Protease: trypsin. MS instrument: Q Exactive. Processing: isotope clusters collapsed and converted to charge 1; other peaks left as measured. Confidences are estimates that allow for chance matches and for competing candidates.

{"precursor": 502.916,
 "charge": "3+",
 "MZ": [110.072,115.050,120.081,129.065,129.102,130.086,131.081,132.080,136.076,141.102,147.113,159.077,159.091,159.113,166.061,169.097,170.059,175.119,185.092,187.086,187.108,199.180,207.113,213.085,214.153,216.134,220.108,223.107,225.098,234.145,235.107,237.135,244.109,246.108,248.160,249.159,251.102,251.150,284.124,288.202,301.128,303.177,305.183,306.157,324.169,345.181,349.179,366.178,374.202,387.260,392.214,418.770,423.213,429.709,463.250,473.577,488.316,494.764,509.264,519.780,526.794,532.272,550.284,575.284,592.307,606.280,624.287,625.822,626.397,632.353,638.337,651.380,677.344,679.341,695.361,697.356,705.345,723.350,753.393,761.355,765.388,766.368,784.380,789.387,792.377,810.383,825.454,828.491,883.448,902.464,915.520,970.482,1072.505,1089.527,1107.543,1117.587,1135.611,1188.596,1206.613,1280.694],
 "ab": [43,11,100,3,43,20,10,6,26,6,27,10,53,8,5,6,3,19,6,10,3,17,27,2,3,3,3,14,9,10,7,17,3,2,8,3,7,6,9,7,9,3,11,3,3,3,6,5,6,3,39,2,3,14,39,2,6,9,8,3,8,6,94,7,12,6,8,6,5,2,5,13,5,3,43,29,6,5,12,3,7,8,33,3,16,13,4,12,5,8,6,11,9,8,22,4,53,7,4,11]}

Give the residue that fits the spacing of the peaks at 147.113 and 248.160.
The distance between the peaks is 101.047, which fits the residue mass of threonine (T), 101.048.

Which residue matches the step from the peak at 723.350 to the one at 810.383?
The match is serine (S): gap 87.033, residue mass 87.032.

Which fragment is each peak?
147.113: y1, 248.160: y2, 305.183: y3, 392.214: y4, 463.250: y5, 550.284: y6, 697.356: y7, 349.179: y7^2, 784.380: y8, 883.448: y9, 970.482: y10, 1107.543: y11, 1206.613: y12, 115.050: b2, 301.128: b3, 624.287: b6, 723.350: b7, 810.383: b8, 129.102: y1-H2O, 130.086: y1-NH3, 374.202: y4-H2O, 532.272: y6-H2O, 679.341: y7-H2O, 766.368: y8-H2O, 1089.527: y11-H2O, 1188.596: y12-H2O, 606.280: b6-H2O, 705.345: b7-H2O, 792.377: b8-H2O, 695.361: a7, 131.081: int(SA-CO), 159.077: int(SA), 159.113: int(SV-CO), 169.097: int(SV-H2O), 187.108: int(SV), 207.113: int(SF-CO), 225.098: int(HS), 235.107: int(SF), 237.135: int(VH), 244.109: int(GW), 246.108: int(SAS), 306.157: int(VHS-H2O), 324.169: int(VHS), 423.213: int(WVH), 110.072: imm(H), 120.081: imm(F), 159.091: imm(W)

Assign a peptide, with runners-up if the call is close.
GGWVHSVSFSASGTK (high)

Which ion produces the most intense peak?
m/z 120.081 is identified as imm(F), representing the immonium ion of phenylalanine.

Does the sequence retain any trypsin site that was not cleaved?
No missed cleavages.

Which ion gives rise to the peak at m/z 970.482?
The ion at m/z 970.482 is y10, corresponding to the last 10 residues (SVSFSASGTK), charge 1+.

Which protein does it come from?
Actin-related protein 2/3 complex subunit (NEMVEDRAFT_v1g236117, A7SZA7), residues 207 to 221.